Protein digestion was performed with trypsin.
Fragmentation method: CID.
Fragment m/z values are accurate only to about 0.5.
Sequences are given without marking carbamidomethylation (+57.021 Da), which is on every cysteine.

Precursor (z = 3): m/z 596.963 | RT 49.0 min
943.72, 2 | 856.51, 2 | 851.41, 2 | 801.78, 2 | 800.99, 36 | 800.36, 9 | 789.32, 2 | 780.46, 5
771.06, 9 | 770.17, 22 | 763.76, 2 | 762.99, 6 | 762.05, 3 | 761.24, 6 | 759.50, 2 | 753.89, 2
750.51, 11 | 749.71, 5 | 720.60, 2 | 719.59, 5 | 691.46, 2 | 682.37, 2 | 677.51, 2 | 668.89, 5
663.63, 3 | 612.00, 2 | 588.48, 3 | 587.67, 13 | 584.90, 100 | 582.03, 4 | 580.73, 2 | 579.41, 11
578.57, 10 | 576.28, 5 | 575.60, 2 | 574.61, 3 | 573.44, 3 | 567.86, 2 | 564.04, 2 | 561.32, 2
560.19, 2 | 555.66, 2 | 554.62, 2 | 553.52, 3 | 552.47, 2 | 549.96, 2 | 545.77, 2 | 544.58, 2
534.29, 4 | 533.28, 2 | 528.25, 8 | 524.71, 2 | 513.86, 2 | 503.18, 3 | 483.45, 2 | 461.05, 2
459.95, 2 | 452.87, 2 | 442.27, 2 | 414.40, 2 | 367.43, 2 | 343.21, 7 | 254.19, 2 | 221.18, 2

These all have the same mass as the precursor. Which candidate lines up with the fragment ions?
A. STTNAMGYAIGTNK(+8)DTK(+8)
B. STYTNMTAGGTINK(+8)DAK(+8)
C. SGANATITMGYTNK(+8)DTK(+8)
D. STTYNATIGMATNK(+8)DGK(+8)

Choose D, STTYNATIGMATNK(+8)DGK(+8). Count of matched b and y ions: 6 for A, 7 for B, 3 for C and 9 for D.

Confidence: 0.99
Peak identities: 576.28 is y11(2+) | 668.89 is y13(2+) | 750.51 is y14(2+) | 800.99 is y15(2+) | 780.46 is b15-H2O(2+)